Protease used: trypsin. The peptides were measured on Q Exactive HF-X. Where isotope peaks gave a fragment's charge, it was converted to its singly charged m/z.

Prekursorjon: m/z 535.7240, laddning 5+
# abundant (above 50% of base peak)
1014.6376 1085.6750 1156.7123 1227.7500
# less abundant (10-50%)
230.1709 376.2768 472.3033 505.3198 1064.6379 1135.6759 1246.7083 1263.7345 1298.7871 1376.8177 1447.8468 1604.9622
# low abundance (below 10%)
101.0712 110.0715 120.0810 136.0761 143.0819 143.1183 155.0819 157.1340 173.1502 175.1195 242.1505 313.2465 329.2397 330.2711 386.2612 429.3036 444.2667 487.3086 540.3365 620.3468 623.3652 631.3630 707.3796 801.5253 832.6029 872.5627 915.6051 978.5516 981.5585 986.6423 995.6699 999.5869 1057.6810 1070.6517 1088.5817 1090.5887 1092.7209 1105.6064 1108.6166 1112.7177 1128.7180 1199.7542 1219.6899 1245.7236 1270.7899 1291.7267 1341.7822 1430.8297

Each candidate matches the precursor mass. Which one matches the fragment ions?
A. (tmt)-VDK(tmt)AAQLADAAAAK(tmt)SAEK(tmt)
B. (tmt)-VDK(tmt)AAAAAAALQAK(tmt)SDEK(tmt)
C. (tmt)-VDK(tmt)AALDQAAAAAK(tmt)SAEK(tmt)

B fits best. Matched b and y ions per candidate: 7 for A, 19 for B and 7 for C.

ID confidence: secure, 99%
Peak annotations:
- 101.0712: Imm-Q
- 143.0819: int AA
- 230.1709: whole tag
- 242.1505: int LQ
- 329.2397: b1
- 376.2768: y1
- 429.3036: int K(tmt)A
- 444.2667: b2
- 472.3033: b5 2+
- 487.3086: y2-H2O
- 505.3198: y2
- 620.3468: y3
- 623.3652: y7-H2O 2+
- 631.3630: int AK(tmt)SD
- 707.3796: y4
- 801.5253: b3
- 872.5627: b4
- 986.6423: a6
- 1014.6376: b6
- 1057.6810: a7
- 1064.6379: y5
- 1085.6750: b7
- 1128.7180: a8
- 1135.6759: y6
- 1156.7123: b8
- 1199.7542: a9
- 1227.7500: b9
- 1245.7236: y7-H2O
- 1246.7083: y7-NH3
- 1263.7345: y7
- 1270.7899: a10
- 1298.7871: b10
- 1376.8177: y8
- 1430.8297: y9-NH3
- 1447.8468: y9